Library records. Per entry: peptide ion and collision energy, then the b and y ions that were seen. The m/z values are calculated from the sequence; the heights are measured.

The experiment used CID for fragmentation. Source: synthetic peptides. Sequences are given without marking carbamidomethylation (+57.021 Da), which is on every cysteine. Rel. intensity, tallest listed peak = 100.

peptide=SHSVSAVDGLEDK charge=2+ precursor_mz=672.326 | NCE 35
<peaks>
225.10 28 b2
262.14 4 y2
312.13 9 b3
334.67 1 b7 2+
391.18 2 y3
411.20 5 b4
498.23 5 b5
504.27 2 y4
561.29 30 y5
569.27 9 b6
599.27 1 b12 2+
628.81 11 y12 2+
676.31 1 y6
775.38 15 y7
783.36 19 b8
840.38 2 b9
846.42 16 y8
933.45 48 y9
953.47 6 b10
1032.52 45 y10
1082.51 8 b11
1119.55 100 y11
1197.54 6 b12
</peaks>

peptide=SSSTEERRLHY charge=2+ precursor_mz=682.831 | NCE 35
<peaks>
319.14 6 y2
372.72 25 y5 2+
432.22 3 y3
437.24 13 y6 2+
467.22 7 b8 2+
492.19 1 b5
501.76 2 y7 2+
523.76 5 b9 2+
552.28 5 y8 2+
588.33 6 y4
592.29 100 b10 2+
595.80 5 y9 2+
621.24 2 b6
639.32 4 y10 2+
744.43 12 y5
777.34 3 b7
873.47 3 y6
933.44 3 b8
1046.52 2 b9
</peaks>

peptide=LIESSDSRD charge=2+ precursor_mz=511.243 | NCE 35
<peaks>
227.18 28 b2
290.15 2 y2
356.22 10 b3
377.18 7 y3
398.16 5 y7 2+
443.25 5 b4
444.72 11 b8 2+
454.70 3 y8 2+
492.20 10 y4
530.28 2 b5
579.24 11 y5
645.31 4 b6
666.27 32 y6
795.31 100 y7
908.40 2 y8
</peaks>

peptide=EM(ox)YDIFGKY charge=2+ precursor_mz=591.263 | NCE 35
<peaks>
182.08 8 y1
277.09 2 b2
310.18 6 y2
367.20 49 y3
500.73 7 b8 2+
514.27 100 y4
526.74 3 y8 2+
555.18 2 b4
627.35 13 y5
668.26 6 b5
742.38 12 y6
815.33 6 b6
872.35 4 b7
905.44 17 y7
1000.44 5 b8
</peaks>

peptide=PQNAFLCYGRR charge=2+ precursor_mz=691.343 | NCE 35
<peaks>
226.12 40 b2
331.22 1 y2
340.16 41 b3
356.17 1 y5 2+
388.24 10 y3
411.20 45 b4
412.71 8 y6 2+
521.77 38 y8 2+
551.30 18 y4
558.27 32 b5
578.79 50 y9 2+
604.29 20 b10 2+
642.82 55 y10 2+
671.35 17 b6
711.34 22 y5
824.42 17 y6
831.38 7 b7
971.49 16 y7
994.45 3 b8
1042.53 3 y8
1051.47 3 b9
1156.57 11 y9
1207.57 100 b10
</peaks>

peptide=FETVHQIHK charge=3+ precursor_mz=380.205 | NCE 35
<peaks>
147.11 3 y1
263.16 1 y4 2+
277.12 47 b2
307.65 10 b5 2+
331.69 12 y5 2+
371.68 6 b6 2+
397.26 3 y3
431.75 100 y7 2+
496.75 41 b8 2+
525.31 4 y4
614.29 3 b5
662.37 3 y5
</peaks>

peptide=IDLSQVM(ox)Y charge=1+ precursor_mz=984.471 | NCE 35
<peaks>
329.12 10 y2
342.20 3 b3
428.18 37 y3
429.23 4 b4
556.24 15 y4
557.29 28 b5
643.28 28 y5
656.36 91 b6
756.36 28 y6
803.40 100 b7
871.39 3 y7
</peaks>

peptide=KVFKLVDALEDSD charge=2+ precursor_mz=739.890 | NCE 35
<peaks>
221.08 2 y2
228.17 1 b2
336.10 4 y3
358.25 5 b6 2+
375.24 4 b3
465.15 10 y4
503.33 10 b4
507.82 3 b9 2+
552.77 3 y10 2+
572.34 11 b10 2+
578.23 10 y5
616.42 21 b5
626.31 3 y11 2+
629.86 100 b11 2+
649.27 17 y6
673.37 53 b12 2+
675.84 3 y12 2+
715.49 41 b6
764.29 11 y7
830.51 39 b7
863.36 9 y8
901.55 25 b8
976.45 7 y9
1014.63 52 b9
1104.54 7 y10
1143.68 24 b10
1251.61 14 y11
1258.70 5 b11
1350.68 11 y12
</peaks>

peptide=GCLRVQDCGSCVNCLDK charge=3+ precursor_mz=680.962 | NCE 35
<peaks>
218.06 3 b2
244.13 2 b4 2+
262.14 15 y2
331.14 3 b3
357.69 7 b6 2+
374.69 2 y6 2+
375.22 9 y3
415.20 9 b7 2+
454.70 23 y7 2+
487.24 17 b4
495.22 26 b8 2+
498.22 12 y8 2+
523.73 17 b9 2+
526.73 11 y9 2+
535.25 19 y4
567.24 47 b10 2+
586.31 12 b5
606.74 24 y10 2+
647.26 38 b11 2+
649.30 100 y5
664.26 35 y11 2+
696.79 35 b12 2+
714.37 30 b6
728.29 9 y12 2+
748.37 51 y6
753.82 6 b13 2+
777.82 7 y13 2+
829.40 28 b7
833.83 10 b14 2+
855.87 20 y14 2+
890.37 30 b15 2+
908.40 52 y7
912.41 49 y15 2+
947.89 35 b16 2+
989.43 13 b8
995.43 17 y8
1046.45 11 b9
1052.45 26 y9
1133.48 8 b10
1212.48 2 y10
1293.51 2 b11
1327.51 3 y11
</peaks>

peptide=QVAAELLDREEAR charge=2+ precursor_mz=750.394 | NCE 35
<peaks>
246.16 41 y2
375.20 14 y3
501.27 23 y8 2+
504.24 23 y4
563.30 5 b10 2+
601.31 9 y10 2+
612.34 9 b6
636.83 9 y11 2+
660.34 100 y5
686.36 5 y12 2+
725.42 9 b7
840.45 23 b8
1001.54 5 y8
1125.59 14 b10
1254.63 59 b11
1325.67 14 b12
</peaks>